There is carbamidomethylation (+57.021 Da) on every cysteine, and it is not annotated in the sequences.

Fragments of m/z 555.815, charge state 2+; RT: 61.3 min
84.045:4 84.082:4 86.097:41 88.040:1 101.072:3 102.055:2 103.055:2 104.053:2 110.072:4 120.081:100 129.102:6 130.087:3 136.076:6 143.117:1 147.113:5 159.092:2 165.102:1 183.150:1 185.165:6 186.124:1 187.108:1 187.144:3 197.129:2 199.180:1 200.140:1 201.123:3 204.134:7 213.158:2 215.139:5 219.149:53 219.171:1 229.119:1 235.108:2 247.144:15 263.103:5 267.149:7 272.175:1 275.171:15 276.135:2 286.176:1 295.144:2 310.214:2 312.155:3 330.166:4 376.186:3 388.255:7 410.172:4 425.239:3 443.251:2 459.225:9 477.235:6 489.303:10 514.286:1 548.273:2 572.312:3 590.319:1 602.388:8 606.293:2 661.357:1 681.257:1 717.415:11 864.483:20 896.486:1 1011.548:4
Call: VFFDITIAGK
Confidence: 0.99
Modifications: none
Monoisotopic mass: 1109.6121 Da
Bond coverage: 9 of 9
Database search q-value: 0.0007
Annotated peaks: y1 (147.11); y2 (204.13); y3 (275.17); y4 (388.26); y5 (489.30); y6 (602.39); y7 (717.42); y8 (864.48); y9 (1011.55); b2 (247.14); y1-H2O (129.10); y1-NH3 (130.09); y2-H2O (186.12); y2-NH3 (187.11); a2 (219.15); int IT-CO (187.14); int IT-H2O (197.13); int DI-CO (201.12); int IT (215.14); int DI (229.12); int FD-CO (235.11); int FD (263.10); int FF-CO (267.15); int TIA (286.18); int FF (295.14); int DIT-H2O (312.16); int DIT (330.17); int FDI (376.19); int FFD (410.17); int DITI (443.25); int FDIT (477.24); imm K-NH3 (84.08); imm L/I (86.10); imm D (88.04); imm F (120.08)

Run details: Proteolysis was carried out with trypsin. Fragmentation technique: HCD.